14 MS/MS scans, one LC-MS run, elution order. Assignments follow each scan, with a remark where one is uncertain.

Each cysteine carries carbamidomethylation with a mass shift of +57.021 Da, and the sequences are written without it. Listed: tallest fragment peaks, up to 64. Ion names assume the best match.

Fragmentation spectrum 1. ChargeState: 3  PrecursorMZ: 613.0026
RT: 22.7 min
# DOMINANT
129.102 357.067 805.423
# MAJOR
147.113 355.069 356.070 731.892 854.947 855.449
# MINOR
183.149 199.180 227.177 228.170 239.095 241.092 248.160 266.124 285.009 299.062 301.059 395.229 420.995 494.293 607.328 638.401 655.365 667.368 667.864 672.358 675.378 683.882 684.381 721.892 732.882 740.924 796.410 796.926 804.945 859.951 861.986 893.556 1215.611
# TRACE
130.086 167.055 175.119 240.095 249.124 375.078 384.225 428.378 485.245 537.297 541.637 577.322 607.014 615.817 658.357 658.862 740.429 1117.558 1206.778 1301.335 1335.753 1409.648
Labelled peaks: 129.102 y1-H2O, 130.086 y1-NH3, 147.113 y1, 228.170 b2, 248.160 y2, 395.229 y3, 494.293 y4, 607.328 prec-NH3³⁺, 615.817 b11²⁺, 658.357 y12-H2O²⁺, 658.862 y12-NH3²⁺, 667.368 y12²⁺, 672.358 b12²⁺, 721.892 b13²⁺, 731.892 y13²⁺, 796.410 y14-H2O²⁺, 805.423 y14²⁺, 854.947 y15²⁺, 855.449 y15²⁺ 13C
Best candidate: KVFEGNRPTNSIVFTK (99%)
Theoretical neutral mass: 1835.9894 Da
Precursor error: -1.9 ppm
Source protein: Glucose-6-phosphate isomerase (GPI, P06744)

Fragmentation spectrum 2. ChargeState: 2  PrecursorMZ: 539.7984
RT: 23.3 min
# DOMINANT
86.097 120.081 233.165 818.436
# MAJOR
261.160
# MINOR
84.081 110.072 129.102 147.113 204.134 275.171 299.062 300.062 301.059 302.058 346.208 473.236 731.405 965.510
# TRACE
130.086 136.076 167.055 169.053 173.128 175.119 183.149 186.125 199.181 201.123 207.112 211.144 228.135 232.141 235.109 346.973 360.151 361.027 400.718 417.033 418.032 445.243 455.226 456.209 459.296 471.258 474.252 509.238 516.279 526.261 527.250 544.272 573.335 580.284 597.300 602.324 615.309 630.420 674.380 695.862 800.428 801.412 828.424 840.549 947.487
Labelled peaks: 84.081 K-NH3 immonium, 86.097 L/I immonium, 120.081 F immonium, 129.102 y1-H2O, 130.086 y1-NH3, 147.113 y1, 186.125 y2-H2O, 204.134 y2, 207.112 int(FS-CO), 228.135 int(NI), 233.165 a2, 235.109 int(FS), 261.160 b2, 275.171 y3, 346.208 y4, 360.151 int(SGTN), 400.718 y9-H2O²⁺, 459.296 y5, 474.252 y10-H2O²⁺, 573.335 y6, 674.380 y7, 731.405 y8, 800.428 y9-H2O, 801.412 y9-NH3, 818.436 y9, 947.487 y10-H2O, 965.510 y10
Best candidate: LFSGTNIAAGK (99%)
Theoretical neutral mass: 1077.5819 Da
Precursor error: +0.4 ppm

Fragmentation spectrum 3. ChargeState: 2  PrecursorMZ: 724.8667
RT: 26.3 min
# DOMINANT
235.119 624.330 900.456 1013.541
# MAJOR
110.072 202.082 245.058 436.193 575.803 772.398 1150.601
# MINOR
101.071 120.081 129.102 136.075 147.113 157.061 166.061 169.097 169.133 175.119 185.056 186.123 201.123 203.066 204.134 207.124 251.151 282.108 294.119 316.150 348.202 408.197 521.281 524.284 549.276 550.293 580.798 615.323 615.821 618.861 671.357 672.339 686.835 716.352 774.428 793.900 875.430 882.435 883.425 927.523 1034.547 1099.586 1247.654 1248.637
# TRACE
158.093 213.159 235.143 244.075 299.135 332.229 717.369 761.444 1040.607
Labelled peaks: 101.071 Q immonium, 110.072 H immonium, 120.081 F immonium, 158.093 y1-NH3, 175.119 y1, 185.056 b2-NH3, 202.082 b2, 207.124 int(PH-CO), 235.119 int(PH), 251.151 int(HL), 282.108 b3-NH3, 299.135 b3, 348.202 int(PHL), 408.197 a4, 436.193 b4, 521.281 a5, 524.284 y4, 549.276 b5, 575.803 y9²⁺, 615.323 y10-H2O²⁺, 615.821 y10-NH3²⁺, 624.330 y10²⁺, 671.357 y5, 716.352 prec-NH3²⁺, 772.398 y6, 883.425 y7-NH3, 900.456 y7, 1013.541 y8, 1150.601 y9, 1247.654 y10
Best candidate: SNPHLQTFTFTR (99%)
Theoretical neutral mass: 1447.7208 Da
Precursor error: -1.4 ppm
Source protein: Extended synaptotagmin-1 (ESYT1, Q9BSJ8)

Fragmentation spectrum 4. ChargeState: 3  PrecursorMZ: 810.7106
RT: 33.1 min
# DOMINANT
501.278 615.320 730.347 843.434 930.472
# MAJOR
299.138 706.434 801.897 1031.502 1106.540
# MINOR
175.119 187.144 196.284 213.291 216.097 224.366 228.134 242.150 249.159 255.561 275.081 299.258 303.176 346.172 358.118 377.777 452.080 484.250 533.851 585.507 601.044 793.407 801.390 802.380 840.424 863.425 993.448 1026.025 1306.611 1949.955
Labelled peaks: 175.119 y1, 216.097 int(NT), 275.081 int(CN), 299.138 a2, 303.176 y2, 484.250 y4-NH3, 501.278 y4, 615.320 y5, 730.347 y6, 802.380 y14-NH3²⁺, 843.434 y7, 930.472 y8, 993.448 b8-H2O, 1031.502 y9, 1106.540 b9-H2O
Best candidate: YYTMHLTTLCNTSLDNPTQR isolated at M+1 (80%) / YYTMHLTTLCN(deam)TSLDNPTQR (10%)
Deamidation and a 13C precursor both add about 1 Da.
Source protein: ATP synthase mitochondrial F1 complex assembly factor 2 (ATPAF2, Q8N5M1)

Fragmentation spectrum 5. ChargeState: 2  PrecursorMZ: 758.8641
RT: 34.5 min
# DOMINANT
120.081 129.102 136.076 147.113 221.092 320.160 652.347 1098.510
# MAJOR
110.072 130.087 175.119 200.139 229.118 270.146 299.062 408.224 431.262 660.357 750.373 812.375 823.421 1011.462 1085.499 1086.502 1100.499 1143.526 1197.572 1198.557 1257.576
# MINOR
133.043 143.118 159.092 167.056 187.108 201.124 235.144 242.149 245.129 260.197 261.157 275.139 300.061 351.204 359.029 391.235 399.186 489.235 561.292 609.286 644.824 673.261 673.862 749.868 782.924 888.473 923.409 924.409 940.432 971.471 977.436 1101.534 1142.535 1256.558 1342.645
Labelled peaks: 120.081 F immonium, 129.102 y1-H2O, 130.087 y1-NH3, 133.043 C(cam) immonium, 136.076 Y immonium, 147.113 y1, 187.108 int(VS), 221.092 b2, 245.129 int(PF), 320.160 b3, 351.204 y3, 408.224 y4, 652.347 y6, 749.868 prec-H2O²⁺, 812.375 y7, 923.409 y8-NH3, 924.409 y8-NH3 13C, 940.432 y8, 1011.462 y9, 1098.510 y10, 1197.572 y11
Best candidate: YGVVSAQCPFGGFK (99%)
Theoretical neutral mass: 1515.7180 Da
Precursor error: -2.9 ppm
Source protein: Aldehyde dehydrogenase 1A1 (ALDH1A1, P00352)

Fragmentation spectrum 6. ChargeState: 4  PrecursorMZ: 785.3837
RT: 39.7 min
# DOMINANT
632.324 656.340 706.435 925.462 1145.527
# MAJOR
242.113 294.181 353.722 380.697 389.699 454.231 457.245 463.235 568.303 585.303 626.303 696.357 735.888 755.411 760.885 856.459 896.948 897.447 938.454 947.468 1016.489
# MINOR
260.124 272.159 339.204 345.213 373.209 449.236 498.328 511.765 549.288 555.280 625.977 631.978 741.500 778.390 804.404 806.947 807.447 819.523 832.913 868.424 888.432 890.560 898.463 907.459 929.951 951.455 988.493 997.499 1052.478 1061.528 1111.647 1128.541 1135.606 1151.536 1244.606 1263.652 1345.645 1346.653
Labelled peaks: 272.159 int(TVA), 294.181 y2, 339.204 int(PLQ), 380.697 b7-H2O²⁺, 389.699 b7²⁺, 454.231 b8-H2O²⁺, 457.245 y3, 463.235 b8²⁺, 511.765 b9²⁺, 549.288 b5, 568.303 b10²⁺, 585.303 y4, 631.978 b17³⁺, 632.324 b11²⁺, 656.340 y5, 696.357 b12²⁺, 755.411 y6, 760.885 b13²⁺, 778.390 b7, 804.404 b14²⁺, 832.913 b15²⁺, 856.459 y7, 888.432 b16-NH3²⁺, 896.948 b16²⁺, 897.447 b16²⁺ 13C, 907.459 b8-H2O, 925.462 b8, 938.454 y24³⁺, 947.468 b17²⁺, 988.493 b18-NH3²⁺, 1016.489 y8, 1061.528 b19²⁺, 1135.606 b10, 1145.527 y9, 1244.606 y10, 1263.652 b11, 1345.645 y11, 1346.653 y11 13C
Best candidate: RPASHQTFPLQQESGQTVECTVAQYFK isolated at M+1 (90%)
Theoretical neutral mass: 3136.5036 Da
Source protein: Protein argonaute-2 (AGO2, Q9UKV8)

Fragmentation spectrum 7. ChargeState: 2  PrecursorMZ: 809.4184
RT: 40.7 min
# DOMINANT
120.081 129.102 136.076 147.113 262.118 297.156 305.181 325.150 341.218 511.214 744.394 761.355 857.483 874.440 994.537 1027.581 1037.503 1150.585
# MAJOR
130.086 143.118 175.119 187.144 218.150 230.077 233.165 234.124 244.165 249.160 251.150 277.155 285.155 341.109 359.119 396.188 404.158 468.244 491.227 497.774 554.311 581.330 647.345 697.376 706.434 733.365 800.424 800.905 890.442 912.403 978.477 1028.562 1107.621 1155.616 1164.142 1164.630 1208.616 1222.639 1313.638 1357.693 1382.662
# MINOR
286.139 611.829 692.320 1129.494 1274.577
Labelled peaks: 129.102 y1-H2O, 130.086 y1-NH3, 136.076 Y immonium, 147.113 y1, 218.150 y2, 249.160 int(LY-CO), 251.150 int(LH), 277.155 int(LY), 285.155 int(NVA), 286.139 int(VAD), 297.156 a3, 305.181 y3, 325.150 b3, 396.188 b4, 468.244 y4, 497.774 y8²⁺, 511.214 b5, 554.311 y9²⁺, 581.330 y5, 611.829 y10²⁺, 647.345 y11²⁺, 733.365 a7, 744.394 y6, 761.355 b7, 800.424 prec-H2O²⁺, 800.905 prec-NH3²⁺, 857.483 y7, 874.440 b8, 994.537 y8, 1037.503 b9, 1107.621 y9, 1150.585 b10, 1222.639 y10, 1313.638 b11, 1382.662 b12-H2O
Best candidate: (pyro)-QNVADLHLYLYSAK (99%)
Theoretical neutral mass: 1616.8199 Da
Precursor error: +1.5 ppm
Source protein: Glycine--tRNA ligase (GARS1, P41250)

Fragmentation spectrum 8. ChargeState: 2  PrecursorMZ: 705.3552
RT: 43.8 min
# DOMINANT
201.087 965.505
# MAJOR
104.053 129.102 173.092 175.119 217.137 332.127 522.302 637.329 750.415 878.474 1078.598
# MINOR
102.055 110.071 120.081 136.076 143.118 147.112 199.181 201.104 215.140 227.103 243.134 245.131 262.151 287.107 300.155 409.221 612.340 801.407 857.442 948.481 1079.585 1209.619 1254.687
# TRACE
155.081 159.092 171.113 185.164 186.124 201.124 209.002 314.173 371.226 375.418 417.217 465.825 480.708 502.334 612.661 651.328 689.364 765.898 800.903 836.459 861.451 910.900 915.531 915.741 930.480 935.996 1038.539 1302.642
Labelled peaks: 102.055 E immonium, 104.053 M immonium, 120.081 F immonium, 173.092 a2, 175.119 y1, 201.087 b2, 201.124 int(LS), 217.137 int(ML-CO), 245.131 int(ML), 262.151 y2, 332.127 b3, 409.221 y3, 522.302 y4, 637.329 y5, 750.415 y6, 861.451 y7-NH3, 878.474 y7, 948.481 y8-NH3, 965.505 y8, 1078.598 y9, 1209.619 y10
Best candidate: AEMLSQLDLFSR (99%)
Theoretical neutral mass: 1408.7021 Da
Precursor error: -4.4 ppm
Source protein: Immunoglobulin-binding protein 1 (IGBP1, P78318)

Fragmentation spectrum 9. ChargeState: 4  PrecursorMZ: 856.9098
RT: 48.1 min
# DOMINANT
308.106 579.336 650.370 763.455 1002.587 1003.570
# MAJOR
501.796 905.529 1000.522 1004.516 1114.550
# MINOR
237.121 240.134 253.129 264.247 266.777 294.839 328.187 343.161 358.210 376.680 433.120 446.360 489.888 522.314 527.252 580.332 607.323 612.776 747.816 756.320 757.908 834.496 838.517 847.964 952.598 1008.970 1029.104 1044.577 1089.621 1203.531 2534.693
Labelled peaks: 240.134 int(PAA), 253.129 y2, 308.106 b2, 343.161 int(ENV), 501.796 y10²⁺, 522.314 y4, 579.336 y5, 650.370 y6, 763.455 y7, 834.496 y8, 905.529 y9, 1002.587 y10, 1089.621 y11
Best candidate: FCSFDGANENVWHVLEVESNSPAALAGLRPH isolated at M+1 (85%) / something unlisted (15%)
Theoretical neutral mass: 3422.6102 Da
Source protein: Golgi reassembly-stacking protein 2 (GORASP2, Q9H8Y8)

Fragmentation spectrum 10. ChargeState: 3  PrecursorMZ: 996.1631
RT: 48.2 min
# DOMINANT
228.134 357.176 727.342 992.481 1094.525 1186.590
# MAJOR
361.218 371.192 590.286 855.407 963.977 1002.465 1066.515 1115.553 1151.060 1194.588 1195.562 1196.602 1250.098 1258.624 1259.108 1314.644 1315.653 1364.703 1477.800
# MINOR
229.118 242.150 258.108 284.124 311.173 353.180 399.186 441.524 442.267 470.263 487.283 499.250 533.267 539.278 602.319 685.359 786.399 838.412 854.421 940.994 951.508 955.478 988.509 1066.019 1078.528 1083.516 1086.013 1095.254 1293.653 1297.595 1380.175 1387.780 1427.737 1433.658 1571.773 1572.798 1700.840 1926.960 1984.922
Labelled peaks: 228.134 b2, 242.150 int(LQ), 258.108 int(QE), 284.124 int(GPE), 353.180 int(QEL-H2O), 357.176 b3, 361.218 y3, 371.192 int(QEL), 442.267 a4, 470.263 b4, 499.250 int(QELQ), 533.267 y5, 590.286 y6, 685.359 b6, 727.342 y7, 786.399 y15²⁺, 855.407 y8, 963.977 y18²⁺, 992.481 y19²⁺, 1002.465 y9, 1066.019 y20²⁺, 1066.515 y20²⁺ 13C, 1086.013 y21-NH3²⁺, 1094.525 y21²⁺, 1115.553 y10, 1151.060 y22²⁺, 1186.590 y11, 1194.588 y23²⁺, 1250.098 y24-NH3²⁺, 1258.624 y24²⁺, 1314.644 y12, 1315.653 y12 13C, 1427.737 y13, 1571.773 y15, 1700.840 y16, 1926.960 y18
Best candidate: VQELQSLGFGPEEGSLQALFQHGGDVSR isolated at M+1 (90%)
Theoretical neutral mass: 2984.4628 Da
Source protein: E3 ubiquitin-protein ligase RNF31 (RNF31, Q96EP0)

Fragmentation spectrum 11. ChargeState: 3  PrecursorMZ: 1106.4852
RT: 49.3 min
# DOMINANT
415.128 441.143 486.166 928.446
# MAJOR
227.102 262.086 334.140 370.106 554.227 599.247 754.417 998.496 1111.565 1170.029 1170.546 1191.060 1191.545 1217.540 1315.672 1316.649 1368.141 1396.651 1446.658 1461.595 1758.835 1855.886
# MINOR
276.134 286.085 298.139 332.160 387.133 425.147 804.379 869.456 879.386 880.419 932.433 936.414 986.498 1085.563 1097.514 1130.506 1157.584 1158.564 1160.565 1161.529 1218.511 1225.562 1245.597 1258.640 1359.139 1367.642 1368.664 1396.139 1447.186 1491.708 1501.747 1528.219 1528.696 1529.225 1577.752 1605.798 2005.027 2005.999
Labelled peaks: 262.086 b2, 425.147 b3, 754.417 y6, 869.456 y7, 928.446 y15²⁺, 998.496 y8, 1097.514 y18²⁺, 1111.565 y9, 1258.640 y10, 1315.672 y11, 1359.139 y24-NH3²⁺, 1367.642 y24²⁺, 1368.141 y24²⁺ 13C, 1396.139 y25²⁺, 1396.651 y25²⁺ 13C, 1446.658 y26²⁺, 1461.595 b14, 1501.747 y12, 1528.219 y27²⁺, 1758.835 y14, 1855.886 y15
Best candidate: TCYTGPGGTVEHSNPPCWGFLEDYAFVVR isolated at M+1 (85%) / something unlisted (15%)
Theoretical neutral mass: 3315.4754 Da
Source protein: Spermatogenesis-associated protein 20 (SPATA20, Q8TB22)

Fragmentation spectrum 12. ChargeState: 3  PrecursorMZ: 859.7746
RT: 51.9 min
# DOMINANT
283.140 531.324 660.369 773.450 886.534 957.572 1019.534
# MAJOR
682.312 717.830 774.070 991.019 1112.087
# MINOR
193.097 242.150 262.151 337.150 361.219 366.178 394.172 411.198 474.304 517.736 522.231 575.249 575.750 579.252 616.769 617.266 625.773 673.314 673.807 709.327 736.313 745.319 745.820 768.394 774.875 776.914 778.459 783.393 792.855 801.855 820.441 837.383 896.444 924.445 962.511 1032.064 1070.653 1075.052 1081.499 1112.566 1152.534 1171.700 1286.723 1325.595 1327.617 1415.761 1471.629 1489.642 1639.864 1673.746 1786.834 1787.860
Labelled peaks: 262.151 y2, 283.140 int(PGQ), 337.150 b4-NH3, 361.219 y3, 394.172 b5-NH3, 411.198 b5, 474.304 y4, 522.231 b6-NH3, 531.324 y5, 579.252 b7-NH3, 660.369 y6, 745.319 b17-NH3²⁺, 745.820 b17-NH3²⁺ 13C, 773.450 y7, 774.070 y24³⁺, 776.914 y14²⁺, 801.855 b18-NH3²⁺, 820.441 y15²⁺, 837.383 b19-NH3²⁺, 886.534 y8, 957.572 y9, 962.511 y19²⁺, 991.019 y20²⁺, 1019.534 y21²⁺, 1070.653 y10, 1075.052 y22-NH3²⁺, 1171.700 y11, 1286.723 y12, 1415.761 y13, 1489.642 b17-NH3, 1639.864 y15, 1673.746 b19-NH3, 1786.834 b20-NH3
Best candidate: QGAPGQGGGGGLSHEDTLALLEGLVSR isolated at M+1 (90%)
Theoretical neutral mass: 2575.2990 Da
Source protein: SUN domain-containing protein 2 (SUN2, Q9UH99)

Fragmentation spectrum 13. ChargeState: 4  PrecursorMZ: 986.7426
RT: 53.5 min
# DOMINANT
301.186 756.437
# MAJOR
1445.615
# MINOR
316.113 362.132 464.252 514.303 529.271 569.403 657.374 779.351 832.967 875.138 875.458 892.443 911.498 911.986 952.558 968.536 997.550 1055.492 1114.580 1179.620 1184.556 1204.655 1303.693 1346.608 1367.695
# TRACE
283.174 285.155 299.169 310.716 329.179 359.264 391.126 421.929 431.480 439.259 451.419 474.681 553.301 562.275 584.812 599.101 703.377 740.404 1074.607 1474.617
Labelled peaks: 283.174 y3-H2O, 299.169 int(GQL), 301.186 y3, 316.113 int(DEA), 391.126 int(TCE), 464.252 y4, 514.303 int(PFGLV), 657.374 b6, 756.437 b7, 779.351 y7, 892.443 y8, 911.498 b17²⁺, 952.558 b9, 1055.492 y9, 1184.556 y10, 1445.615 y12
Best candidate: KNPFGLVPVLENSQGQLIYESAITCEYLDEAYPGK isolated at M+1 (75%) / KNPFGLVPVLEN(deam)SQGQLIYESAITCEYLDEAYPGK (10%) / something unlisted (15%)

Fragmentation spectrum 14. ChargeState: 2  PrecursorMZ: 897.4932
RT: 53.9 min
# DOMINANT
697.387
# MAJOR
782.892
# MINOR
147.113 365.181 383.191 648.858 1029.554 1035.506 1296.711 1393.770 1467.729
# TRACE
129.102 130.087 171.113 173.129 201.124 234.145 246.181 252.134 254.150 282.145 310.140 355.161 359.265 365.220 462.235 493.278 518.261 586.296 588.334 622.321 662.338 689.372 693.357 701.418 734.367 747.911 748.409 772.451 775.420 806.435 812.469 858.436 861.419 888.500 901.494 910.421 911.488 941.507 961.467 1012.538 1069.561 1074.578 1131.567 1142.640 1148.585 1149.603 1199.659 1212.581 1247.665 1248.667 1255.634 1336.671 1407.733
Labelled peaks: 129.102 y1-H2O, 130.087 y1-NH3, 147.113 y1, 171.113 int(AV), 173.129 int(VT-CO), 201.124 int(VT), 246.181 y2, 252.134 int(PPG), 282.145 b3-NH3, 359.265 y3, 365.220 int(PPGL), 383.191 b4-NH3, 493.278 int(PPGLQ), 588.334 y5, 622.321 int(PPGLQE), 648.858 y12²⁺, 697.387 y13²⁺, 701.418 y6, 747.911 y14²⁺, 748.409 y14²⁺ 13C, 772.451 y7, 901.494 y8, 1012.538 y9-NH3, 1029.554 y9, 1142.640 y10, 1199.659 y11, 1296.711 y12, 1393.770 y13
Best candidate: QAVTPPGLQEAINDLVK isolated at M+1 (85%) / something unlisted (15%)
Theoretical neutral mass: 1791.9731 Da
Source protein: Phosphoacetylglucosamine mutase (PGM3, O95394)

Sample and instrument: The specimen is from Homo sapiens. Conditions of this sample: run type: fraction series; strain: MHCC97H; material: cells; health: hepatocellular carcinoma; method: Q Exactive, data-dependent LC-MS/MS; fraction: fraction 12. The data were collected using HCD fragmentation.